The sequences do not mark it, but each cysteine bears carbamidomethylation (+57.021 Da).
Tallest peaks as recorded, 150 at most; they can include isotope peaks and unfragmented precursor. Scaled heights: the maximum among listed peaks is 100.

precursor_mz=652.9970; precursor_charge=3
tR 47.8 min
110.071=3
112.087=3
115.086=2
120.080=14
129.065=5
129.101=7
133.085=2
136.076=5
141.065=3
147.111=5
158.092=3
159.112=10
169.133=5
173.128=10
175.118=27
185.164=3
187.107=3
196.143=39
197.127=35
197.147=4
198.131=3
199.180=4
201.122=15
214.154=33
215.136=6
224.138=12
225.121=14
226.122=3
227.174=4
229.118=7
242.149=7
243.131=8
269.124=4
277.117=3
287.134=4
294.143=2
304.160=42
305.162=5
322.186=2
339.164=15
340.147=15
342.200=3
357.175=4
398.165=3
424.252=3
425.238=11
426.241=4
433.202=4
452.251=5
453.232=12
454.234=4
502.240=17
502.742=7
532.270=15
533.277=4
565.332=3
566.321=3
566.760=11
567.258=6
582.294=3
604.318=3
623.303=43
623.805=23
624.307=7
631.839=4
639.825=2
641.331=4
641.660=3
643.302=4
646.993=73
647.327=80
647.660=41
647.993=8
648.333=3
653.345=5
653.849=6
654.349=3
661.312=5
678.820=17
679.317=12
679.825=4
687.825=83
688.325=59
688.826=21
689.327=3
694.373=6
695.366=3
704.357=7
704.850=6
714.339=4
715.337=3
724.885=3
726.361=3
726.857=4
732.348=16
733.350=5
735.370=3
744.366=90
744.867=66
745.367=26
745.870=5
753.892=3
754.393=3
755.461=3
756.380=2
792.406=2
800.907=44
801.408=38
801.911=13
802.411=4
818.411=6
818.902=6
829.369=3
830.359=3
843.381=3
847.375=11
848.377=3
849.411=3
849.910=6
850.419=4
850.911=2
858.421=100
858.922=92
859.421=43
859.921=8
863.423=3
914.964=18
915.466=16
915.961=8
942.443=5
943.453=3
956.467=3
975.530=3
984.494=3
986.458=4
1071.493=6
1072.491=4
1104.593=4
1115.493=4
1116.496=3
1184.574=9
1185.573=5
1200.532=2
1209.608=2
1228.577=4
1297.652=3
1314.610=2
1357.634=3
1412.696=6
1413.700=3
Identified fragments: y1 (175.118) | y2 (304.160) | y3 (433.202) | y4 (532.270) | y5 (661.312) | y6 (732.348) | y7 (847.375) | y8(2+) (502.240) | y9(2+) (566.760) | y10(2+) (623.303) | y11(2+) (687.825) | y12(2+) (744.366) | y13(2+) (800.907) | y14(2+) (858.421) | y15(2+) (914.964) | b2 (242.149) | b3 (357.175) | y1-NH3 (158.092) | y2-NH3 (287.134) | y5-H2O (643.302) | y6-H2O (714.339) | y7-H2O (829.369) | y9-NH3 (1115.493) | y10-NH3 (1228.577) | y11-H2O(2+) (678.820) | y14-H2O(2+) (849.411) | y14-NH3(2+) (849.910) | b2-H2O (224.138) | b2-NH3 (225.121) | b3-H2O (339.164) | b3-NH3 (340.147) | b4-H2O (452.251) | b4-NH3 (453.232) | b5-H2O (565.332) | b5-NH3 (566.321) | b6-H2O (694.373) | b10-H2O(2+) (604.318) | b12-H2O(2+) (704.357) | b12-NH3(2+) (704.850) | b13-H2O(2+) (753.892) | b14-H2O(2+) (818.411) | b14-NH3(2+) (818.902) | a2 (214.154) | precursor-H2O(3+) (646.993) | int. LL-CO (199.180) | int. LD-CO (201.122) | int. LE-CO (215.136) | int. LL (227.174) | int. LD (229.118) | int. LE (243.131) | int. LDL (342.200) | imm(R-NH3) (112.087) | b2-NH3 iso1 (226.122) | y2 iso1 (305.162) | b4-NH3 iso1 (454.234) | y8(2+) iso1 (502.742) | y4 iso1 (533.277) | y9(2+) iso1 (567.258) | y10(2+) iso1 (623.805) | y10(2+) iso2 (624.307) | precursor-H2O(3+) iso1 (647.327) | precursor-H2O(3+) iso2 (647.660) | precursor-H2O(3+) iso3 (647.993) | y11-H2O(2+) iso1 (679.317) | y11-H2O(2+) iso2 (679.825) | y11(2+) iso1 (688.325) | y11(2+) iso2 (688.826) | y11(2+) iso3 (689.327) | y6-H2O iso1 (715.337) | y6 iso1 (733.350) | y12(2+) iso1 (744.867) | y12(2+) iso2 (745.367) | y12(2+) iso3 (745.870) | b13-H2O(2+) iso1 (754.393) | y13(2+) iso1 (801.408) | y13(2+) iso2 (801.911) | y13(2+) iso3 (802.411) | y7 iso1 (848.377) | y14-NH3(2+) iso1 (850.419) | y14(2+) iso1 (858.922) | y14(2+) iso2 (859.421) | y14(2+) iso3 (859.921) | y15(2+) iso1 (915.466) | y15(2+) iso2 (915.961) | y9-NH3 iso1 (1116.496)
Match: QLDLLELERDAEVEER
Est. probability: 0.99
Could also be: none found
Mods: none
Molecular formula: C82H137N23O32
Error: -5.5 ppm
Backbone bonds with an ion: 15 of 15
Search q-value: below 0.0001
Organism: Homo sapiens

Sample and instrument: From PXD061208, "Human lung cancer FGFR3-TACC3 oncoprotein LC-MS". Sample source (organism): Homo sapiens. Sample conditions: strain: A549; material: cell lysate immunoprecipitate; extract: anti-FLAG immunoprecipitation. Digestion enzyme: trypsin. Setup: Orbitrap Exploris 480, HCD.